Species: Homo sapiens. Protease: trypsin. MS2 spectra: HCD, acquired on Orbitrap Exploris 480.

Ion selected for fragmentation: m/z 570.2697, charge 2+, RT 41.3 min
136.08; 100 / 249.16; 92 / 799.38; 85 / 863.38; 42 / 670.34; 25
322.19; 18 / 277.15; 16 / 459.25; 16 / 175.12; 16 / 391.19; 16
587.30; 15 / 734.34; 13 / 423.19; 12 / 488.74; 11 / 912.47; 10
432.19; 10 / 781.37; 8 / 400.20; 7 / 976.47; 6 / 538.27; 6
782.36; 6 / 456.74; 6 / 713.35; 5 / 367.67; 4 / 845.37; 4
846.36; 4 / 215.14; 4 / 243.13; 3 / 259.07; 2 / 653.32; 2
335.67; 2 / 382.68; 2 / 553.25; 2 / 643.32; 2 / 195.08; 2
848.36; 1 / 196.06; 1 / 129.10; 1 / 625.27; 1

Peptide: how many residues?
8 amino acid residues.

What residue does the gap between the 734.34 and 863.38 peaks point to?
A gap of 129.04 fits glutamate (E), residue mass 129.04.

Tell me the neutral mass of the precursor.
1138.525 Da [(m/z − 1.00728) × 2].

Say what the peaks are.
136.08	imm Y
175.12	y1
215.14	internal IE-CO
243.13	internal IE
249.16	a2
277.15	b2
322.19	y2
335.67	y5-CH4SO++
367.67	y5++
400.20	y6-CH4SO++
423.19	y6-H2O++
432.19	y6++
456.74	y7-CH4SO++
459.25	y3
488.74	y7++
538.27	prec-CH4SO++
587.30	y4
670.34	y5-CH4SO
734.34	y5
799.38	y6-CH4SO
845.37	y6-H2O
846.36	y6-NH3
863.38	y6
912.47	y7-CH4SO
976.47	y7

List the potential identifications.
YIEM(ox)QHFR (confidence 0.99)

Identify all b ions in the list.
b2.

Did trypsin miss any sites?
No site was missed.